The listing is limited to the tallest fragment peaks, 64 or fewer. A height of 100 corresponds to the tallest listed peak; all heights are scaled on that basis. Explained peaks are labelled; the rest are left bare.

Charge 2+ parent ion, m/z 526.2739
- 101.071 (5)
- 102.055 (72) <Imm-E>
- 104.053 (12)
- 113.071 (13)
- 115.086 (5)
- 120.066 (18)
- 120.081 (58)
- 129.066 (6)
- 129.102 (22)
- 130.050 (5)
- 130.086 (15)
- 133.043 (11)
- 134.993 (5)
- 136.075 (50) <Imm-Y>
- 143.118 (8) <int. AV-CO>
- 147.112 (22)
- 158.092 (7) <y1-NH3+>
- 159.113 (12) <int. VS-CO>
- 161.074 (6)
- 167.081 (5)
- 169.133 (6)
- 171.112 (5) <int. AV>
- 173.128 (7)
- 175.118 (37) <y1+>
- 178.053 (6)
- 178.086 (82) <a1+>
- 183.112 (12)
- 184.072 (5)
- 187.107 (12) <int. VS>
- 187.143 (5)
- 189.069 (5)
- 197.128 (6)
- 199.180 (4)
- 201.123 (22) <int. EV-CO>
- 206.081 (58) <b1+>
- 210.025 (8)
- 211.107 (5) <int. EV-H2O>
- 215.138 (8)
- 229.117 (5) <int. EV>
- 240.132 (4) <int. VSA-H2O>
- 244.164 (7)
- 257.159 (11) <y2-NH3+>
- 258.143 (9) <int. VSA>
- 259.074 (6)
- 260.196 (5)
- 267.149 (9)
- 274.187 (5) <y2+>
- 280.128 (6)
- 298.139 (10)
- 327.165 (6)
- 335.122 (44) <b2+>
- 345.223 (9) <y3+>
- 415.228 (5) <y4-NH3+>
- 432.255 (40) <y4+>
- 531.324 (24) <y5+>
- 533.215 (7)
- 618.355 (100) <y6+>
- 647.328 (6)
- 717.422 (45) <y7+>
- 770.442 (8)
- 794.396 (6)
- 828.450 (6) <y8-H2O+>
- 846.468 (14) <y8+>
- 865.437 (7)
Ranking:
1. (+42.01)-YEVSVSAVR | 0.99
Mods: acetylation on the N-terminus
Molecular formula: C46H74N12O16
Bonds covered: 8 of 8
Protein match: Tenascin-R (TNR, Q92752)
Protein's organism: Homo sapiens

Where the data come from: The analysed material came from Homo sapiens. Recorded for this sample: run type: fraction series; material: post-mortem brain tissue; clinical group: dementia; fraction: ERLIC fraction 05. Digestion: trypsin. Fragmentation mode: HCD.